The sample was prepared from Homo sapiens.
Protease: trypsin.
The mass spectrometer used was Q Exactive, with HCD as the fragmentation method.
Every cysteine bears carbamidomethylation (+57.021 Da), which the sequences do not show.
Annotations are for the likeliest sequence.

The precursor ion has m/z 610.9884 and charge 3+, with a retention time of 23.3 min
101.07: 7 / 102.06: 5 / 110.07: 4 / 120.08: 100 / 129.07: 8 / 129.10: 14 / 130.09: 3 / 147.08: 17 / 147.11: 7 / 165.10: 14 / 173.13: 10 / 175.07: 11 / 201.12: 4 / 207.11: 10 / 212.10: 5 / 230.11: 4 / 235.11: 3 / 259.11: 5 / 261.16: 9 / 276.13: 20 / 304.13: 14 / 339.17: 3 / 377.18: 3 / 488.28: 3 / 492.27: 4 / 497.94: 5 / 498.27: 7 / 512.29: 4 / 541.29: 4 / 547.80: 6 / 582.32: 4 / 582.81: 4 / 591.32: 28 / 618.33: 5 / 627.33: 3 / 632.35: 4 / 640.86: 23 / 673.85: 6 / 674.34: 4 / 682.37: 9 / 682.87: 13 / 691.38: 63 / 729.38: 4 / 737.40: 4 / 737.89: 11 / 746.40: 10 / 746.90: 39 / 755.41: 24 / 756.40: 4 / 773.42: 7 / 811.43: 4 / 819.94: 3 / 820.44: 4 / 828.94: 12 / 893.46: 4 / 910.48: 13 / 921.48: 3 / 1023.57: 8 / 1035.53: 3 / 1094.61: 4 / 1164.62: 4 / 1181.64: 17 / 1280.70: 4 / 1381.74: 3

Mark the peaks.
[(147.11, "y(1) +K"), (261.16, "y(2) +N"), (488.28, "y(4) +NL"), (773.42, "y(6) +RE"), (910.48, "y(7) +H"), (1023.57, "y(8) +L"), (512.29, "y(8)(2+)"), (1094.61, "y(9) +A"), (547.80, "y(9)(2+)"), (1181.64, "y(10) +S"), (591.32, "y(10)(2+)"), (1280.70, "y(11) +V"), (640.86, "y(11)(2+)"), (1381.74, "y(12) +T"), (691.38, "y(12)(2+)"), (755.41, "y(13)(2+) +Q"), (828.94, "y(14)(2+) +F"), (175.07, "b(2) +SS"), (129.10, "y(1)-H2O"), (130.09, "y(1)-NH3"), (756.40, "y(6)-NH3"), (893.46, "y(7)-NH3"), (1164.62, "y(10)-NH3"), (582.32, "y(10)-H2O(2+)"), (582.81, "y(10)-NH3(2+)"), (632.35, "y(11)-NH3(2+)"), (682.37, "y(12)-H2O(2+)"), (682.87, "y(12)-NH3(2+)"), (746.40, "y(13)-H2O(2+)"), (746.90, "y(13)-NH3(2+)"), (819.94, "y(14)-H2O(2+)"), (304.13, "b(3)-H2O"), (147.08, "a(2)"), (173.13, "TV-CO internal"), (201.12, "TV internal"), (207.11, "SF-CO internal"), (212.10, "QT-H2O internal"), (230.11, "QT internal"), (235.11, "SF internal"), (276.13, "FQ internal"), (377.18, "FQT internal"), (101.07, "imm Q"), (102.06, "imm E"), (110.07, "imm H"), (120.08, "imm F"), (820.44, "y(14)-H2O(2+)+i")]

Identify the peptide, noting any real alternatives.
SSFQTVSALHRENLNK (99%)

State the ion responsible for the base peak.
The peak at m/z 120.08 is the ion imm F, which here means the immonium ion of phenylalanine.

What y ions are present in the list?
y1, y2, y4, y6, y7, y8, y9, y10, y11, y12, y13 and y14.

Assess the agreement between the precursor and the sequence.
Theory gives m/z 610.9867; the error is then +2.7 ppm.

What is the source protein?
Myosin-6 (MYH6, P13533), residues 644 to 659 (shared; other genes: 1).